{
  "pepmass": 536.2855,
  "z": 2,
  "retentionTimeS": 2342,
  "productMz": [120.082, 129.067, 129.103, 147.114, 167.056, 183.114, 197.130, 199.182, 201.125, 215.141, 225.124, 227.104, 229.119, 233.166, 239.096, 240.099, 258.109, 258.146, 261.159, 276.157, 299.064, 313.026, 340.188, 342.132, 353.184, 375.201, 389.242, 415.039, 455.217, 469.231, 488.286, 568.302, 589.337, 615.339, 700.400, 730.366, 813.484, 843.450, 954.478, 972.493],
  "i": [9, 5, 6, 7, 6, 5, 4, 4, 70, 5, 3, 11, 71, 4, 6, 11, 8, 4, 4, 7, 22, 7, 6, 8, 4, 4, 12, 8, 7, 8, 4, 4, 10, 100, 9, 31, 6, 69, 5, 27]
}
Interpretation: VEIDPEIQ(deam)K, 50%; VELDPEIQ(deam)K, 50%
These differ only by I and L, which have the same mass.
Precursor neutral mass: 1070.556 Da
Annotation, taking the likeliest candidate: y1 +K (147.114), y2 +Q(deam) (276.157), y3 +I (389.242), y5 +PE (615.339), y6 +D (730.366), y7 +I (843.450), y8 +E (972.493), b2 +VE (229.119), y1-H2O (129.103), y2-H2O (258.146), y8-H2O (954.478), a2 (201.125), int(PE) (227.104), int(PEI) (340.188), int(DPE) (342.132), int(EIDP) (455.217), int(PEIQ(deam)) (469.231)

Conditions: The sample comes from Homo sapiens. Precursor fragmentation: HCD.